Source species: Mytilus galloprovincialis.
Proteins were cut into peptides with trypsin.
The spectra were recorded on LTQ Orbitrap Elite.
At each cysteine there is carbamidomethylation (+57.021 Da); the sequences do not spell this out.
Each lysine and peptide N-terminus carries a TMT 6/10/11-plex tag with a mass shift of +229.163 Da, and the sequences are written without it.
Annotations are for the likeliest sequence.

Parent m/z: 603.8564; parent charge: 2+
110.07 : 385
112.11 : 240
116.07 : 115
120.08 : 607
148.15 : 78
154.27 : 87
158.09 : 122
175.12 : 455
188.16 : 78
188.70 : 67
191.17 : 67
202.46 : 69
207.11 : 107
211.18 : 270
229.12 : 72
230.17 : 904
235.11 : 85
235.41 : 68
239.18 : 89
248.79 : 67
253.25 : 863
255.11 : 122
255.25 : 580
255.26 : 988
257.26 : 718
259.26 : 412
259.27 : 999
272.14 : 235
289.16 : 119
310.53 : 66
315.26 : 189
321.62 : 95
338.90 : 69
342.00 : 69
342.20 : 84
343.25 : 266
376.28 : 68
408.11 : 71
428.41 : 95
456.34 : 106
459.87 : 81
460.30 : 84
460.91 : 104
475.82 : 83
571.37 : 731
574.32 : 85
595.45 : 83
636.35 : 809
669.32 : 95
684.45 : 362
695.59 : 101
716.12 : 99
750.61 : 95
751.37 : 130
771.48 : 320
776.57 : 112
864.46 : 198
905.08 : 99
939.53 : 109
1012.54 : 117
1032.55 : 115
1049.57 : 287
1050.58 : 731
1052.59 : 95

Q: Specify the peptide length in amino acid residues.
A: The peptide has 8 residues.

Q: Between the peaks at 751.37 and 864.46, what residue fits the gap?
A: That is a gap of 113.09, so it matches leucine or isoleucine (L/I) (residue mass 113.08).

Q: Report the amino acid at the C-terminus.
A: The residue is arginine (R).

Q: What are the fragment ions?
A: 120.08 is imm(F), 158.09 is y1-NH3, 175.12 is y1, 230.17 is cleaved tag, 272.14 is y2-NH3, 289.16 is y2, 315.26 is a1, 342.20 is int. LDL, 343.25 is b1, 456.34 is b2, 571.37 is b3, 636.35 is y5, 684.45 is b4, 751.37 is y6, 771.48 is b5, 864.46 is y7

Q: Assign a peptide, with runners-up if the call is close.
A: LLDLSFNR
Match confidence: 95%

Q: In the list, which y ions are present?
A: y1, y2, y5, y6 and y7.

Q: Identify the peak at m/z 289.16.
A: You are looking at y2 at m/z 289.16, which corresponds to the last 2 residues (NR), charge 1+.

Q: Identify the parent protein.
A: Protein phosphatase 1 regulatory subunit 7 (MGAL_10B039759, A0A8B6H4S7), residues 98 to 105; it is shared, with other genes numbering 1.